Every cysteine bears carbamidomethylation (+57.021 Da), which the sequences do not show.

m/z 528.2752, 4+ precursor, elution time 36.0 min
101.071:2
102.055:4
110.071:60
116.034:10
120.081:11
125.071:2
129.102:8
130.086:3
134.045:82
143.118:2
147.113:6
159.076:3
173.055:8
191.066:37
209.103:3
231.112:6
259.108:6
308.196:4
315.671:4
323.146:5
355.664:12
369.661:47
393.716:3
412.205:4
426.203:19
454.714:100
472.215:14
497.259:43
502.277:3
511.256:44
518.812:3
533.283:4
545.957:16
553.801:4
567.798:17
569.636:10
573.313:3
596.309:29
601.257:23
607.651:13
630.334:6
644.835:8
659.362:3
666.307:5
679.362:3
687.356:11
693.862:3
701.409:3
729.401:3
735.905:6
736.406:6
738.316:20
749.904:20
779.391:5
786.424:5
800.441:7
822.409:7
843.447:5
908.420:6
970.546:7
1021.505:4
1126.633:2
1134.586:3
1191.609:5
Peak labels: y1 at 134.045; y2 at 191.066; y8 at 822.409; y13++ at 630.334; b4 at 472.215; b5 at 601.257; b6 at 738.316; b6++ at 369.661; b7++ at 426.203; b8 at 908.420; b8++ at 454.714; b9 at 1021.505; b9++ at 511.256; b10 at 1134.586; b10++ at 567.798; b11 at 1191.609; b11++ at 596.309; b12++ at 644.835; b14++ at 749.904; b15+++ at 545.957; b16+++ at 569.636; b17+++ at 607.651; y1-H2O at 116.034; y2-H2O at 173.055; int(HA) at 209.103; int(PPI) at 308.196; int(HAN) at 323.146; int(PIHAN) at 533.283; E immonium at 102.055; H immonium at 110.071
Proposed peptide: RAEDEHLGILGPPIHANVGD, 0.99
Formula: C91H144N28O30; Theoretical neutral mass: 2109.0603 Da; Bond coverage: 15 of 19; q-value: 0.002; Protein: Ceruloplasmin (Cp, Q61147); Measured neutral mass: 2109.072 Da; Order taken from the database: R1-D4, P13-I14

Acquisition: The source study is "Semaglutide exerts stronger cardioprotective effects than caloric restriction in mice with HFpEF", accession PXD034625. In terms of species, the sample is from Mus musculus. Conditions of this sample: material: blood plasma. Protein cleavage by trypsin. How were the ions fragmented? By HCD.